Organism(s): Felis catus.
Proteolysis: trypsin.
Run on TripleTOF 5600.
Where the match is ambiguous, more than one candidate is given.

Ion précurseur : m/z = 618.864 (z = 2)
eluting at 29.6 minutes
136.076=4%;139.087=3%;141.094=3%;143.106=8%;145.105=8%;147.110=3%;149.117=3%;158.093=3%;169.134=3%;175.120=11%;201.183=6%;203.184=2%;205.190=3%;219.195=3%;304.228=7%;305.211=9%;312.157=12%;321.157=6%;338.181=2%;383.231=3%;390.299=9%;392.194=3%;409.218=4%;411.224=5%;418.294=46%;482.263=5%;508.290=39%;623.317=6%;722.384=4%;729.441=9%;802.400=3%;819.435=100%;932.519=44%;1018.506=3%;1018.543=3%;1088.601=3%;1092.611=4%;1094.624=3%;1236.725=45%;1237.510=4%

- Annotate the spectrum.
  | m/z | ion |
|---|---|
| 175.12 | y1 +R |
| 338.18 | y2 +Y |
| 409.22 | y3 +A |
| 508.29 | y4 +V |
| 623.32 | y5 +D |
| 312.16 | y5²⁺ |
| 722.38 | y6 +V |
| 819.44 | y7 +P |
| 418.29 | b1 +(+304.21)-L |
| 729.44 | b4 +PVD |
| 158.09 | y1-NH3 |
| 321.16 | y2-NH3 |
| 392.19 | y3-NH3 |
| 802.40 | y7-NH3 |
| 390.30 | a1 |
| 1236.73 | precursor |
| 411.22 | int PVDV |
| 136.08 | immonium Y |
| 305.21 | whole tag |

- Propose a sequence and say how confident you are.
  (+304.21)-LPVDVAYR, near certain, 99%

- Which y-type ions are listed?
  y1, y2, y3, y4, y5, y6 and y7.